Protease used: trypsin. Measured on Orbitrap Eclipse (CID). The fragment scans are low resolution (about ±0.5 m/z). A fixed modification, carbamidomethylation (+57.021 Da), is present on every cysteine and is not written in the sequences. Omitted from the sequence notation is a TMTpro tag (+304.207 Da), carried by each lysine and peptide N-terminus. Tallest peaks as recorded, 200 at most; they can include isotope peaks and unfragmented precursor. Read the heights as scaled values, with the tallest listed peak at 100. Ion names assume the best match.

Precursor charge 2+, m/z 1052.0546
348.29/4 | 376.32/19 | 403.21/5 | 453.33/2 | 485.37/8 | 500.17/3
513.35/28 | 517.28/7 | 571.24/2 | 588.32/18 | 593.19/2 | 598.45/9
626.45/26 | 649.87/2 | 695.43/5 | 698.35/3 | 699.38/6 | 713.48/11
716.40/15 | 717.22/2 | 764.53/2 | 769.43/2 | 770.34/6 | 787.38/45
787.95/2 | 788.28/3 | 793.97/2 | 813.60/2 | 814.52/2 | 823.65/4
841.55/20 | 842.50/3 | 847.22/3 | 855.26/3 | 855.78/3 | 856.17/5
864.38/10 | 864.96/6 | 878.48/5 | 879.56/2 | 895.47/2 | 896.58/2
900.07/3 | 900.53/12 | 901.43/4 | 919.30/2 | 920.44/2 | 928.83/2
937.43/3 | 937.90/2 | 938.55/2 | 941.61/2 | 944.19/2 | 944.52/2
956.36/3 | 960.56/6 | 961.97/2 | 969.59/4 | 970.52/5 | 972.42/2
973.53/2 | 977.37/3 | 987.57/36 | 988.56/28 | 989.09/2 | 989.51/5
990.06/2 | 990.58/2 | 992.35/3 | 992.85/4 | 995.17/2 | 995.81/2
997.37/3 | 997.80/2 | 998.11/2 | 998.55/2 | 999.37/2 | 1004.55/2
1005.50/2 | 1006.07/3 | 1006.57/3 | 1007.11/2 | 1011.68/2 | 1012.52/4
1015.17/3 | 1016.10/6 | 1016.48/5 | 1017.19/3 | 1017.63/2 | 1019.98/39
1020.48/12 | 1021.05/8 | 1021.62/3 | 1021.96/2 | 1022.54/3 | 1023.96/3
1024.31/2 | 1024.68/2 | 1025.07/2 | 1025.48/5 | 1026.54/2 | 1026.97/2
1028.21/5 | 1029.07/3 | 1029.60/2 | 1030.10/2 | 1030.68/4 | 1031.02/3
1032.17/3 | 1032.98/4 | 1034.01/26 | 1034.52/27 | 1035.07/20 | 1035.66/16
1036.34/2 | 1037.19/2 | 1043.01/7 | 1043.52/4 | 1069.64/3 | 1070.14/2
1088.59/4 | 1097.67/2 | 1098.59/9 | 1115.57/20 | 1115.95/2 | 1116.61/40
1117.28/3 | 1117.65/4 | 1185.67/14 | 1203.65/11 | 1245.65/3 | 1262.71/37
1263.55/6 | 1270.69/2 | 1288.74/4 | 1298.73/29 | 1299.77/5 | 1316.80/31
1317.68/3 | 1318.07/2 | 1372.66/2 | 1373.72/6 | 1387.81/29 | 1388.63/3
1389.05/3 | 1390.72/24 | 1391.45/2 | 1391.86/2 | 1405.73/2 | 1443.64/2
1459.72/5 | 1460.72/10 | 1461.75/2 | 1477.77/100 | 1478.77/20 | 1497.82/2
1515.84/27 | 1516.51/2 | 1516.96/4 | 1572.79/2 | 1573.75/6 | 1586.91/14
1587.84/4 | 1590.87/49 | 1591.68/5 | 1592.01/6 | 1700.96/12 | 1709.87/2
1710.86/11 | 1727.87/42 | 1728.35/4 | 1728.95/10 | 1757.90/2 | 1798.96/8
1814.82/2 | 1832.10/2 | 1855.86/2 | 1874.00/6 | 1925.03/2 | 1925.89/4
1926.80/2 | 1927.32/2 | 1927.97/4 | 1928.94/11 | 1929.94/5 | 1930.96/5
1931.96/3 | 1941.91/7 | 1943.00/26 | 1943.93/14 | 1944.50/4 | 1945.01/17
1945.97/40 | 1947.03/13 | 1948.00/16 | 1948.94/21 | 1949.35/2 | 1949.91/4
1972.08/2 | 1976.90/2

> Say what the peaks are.
348.29 → a1
376.32 → b1
403.21 → y4
485.37 → a2
513.35 → b2
517.28 → y5
588.32 → y6
598.45 → a3
626.45 → b3
695.43 → b4-H2O
698.35 → y7-H2O
699.38 → y7-NH3
713.48 → b4
716.40 → y7
717.22 → y7+i
787.38 → y8
813.60 → a5
841.55 → b5
842.50 → b5+i
864.38 → y16²⁺
900.53 → y9
901.43 → y9+i
960.56 → a6
969.59 → y10-H2O
987.57 → y10
988.56 → b6
1088.59 → a7
1098.59 → y11-NH3 or b7-H2O
1115.57 → y11
1116.61 → b7
1185.67 → b8-H2O
1203.65 → b8
1245.65 → y12-NH3
1262.71 → y12
1263.55 → y12+i
1288.74 → a9
1298.73 → b9-H2O
1316.80 → b9
1317.68 → b9+i
1372.66 → y13-H2O
1373.72 → y13-NH3
1387.81 → b10
1388.63 → b10+i
1390.72 → y13
1459.72 → y14-H2O
1460.72 → y14-NH3
1461.75 → y14-NH3+i
1477.77 → y14
1478.77 → y14+i
1497.82 → b11-H2O
1515.84 → b11
1572.79 → y15-H2O
1586.91 → b12
1587.84 → b12+i
1590.87 → y15
1591.68 → y15+i
1700.96 → b13
1709.87 → y16-H2O
1710.86 → y16-NH3
1727.87 → y16
1928.94 → b16
1929.94 → b16+i

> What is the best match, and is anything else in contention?
AHLSQFQSIAQANGGNR, confident, 99%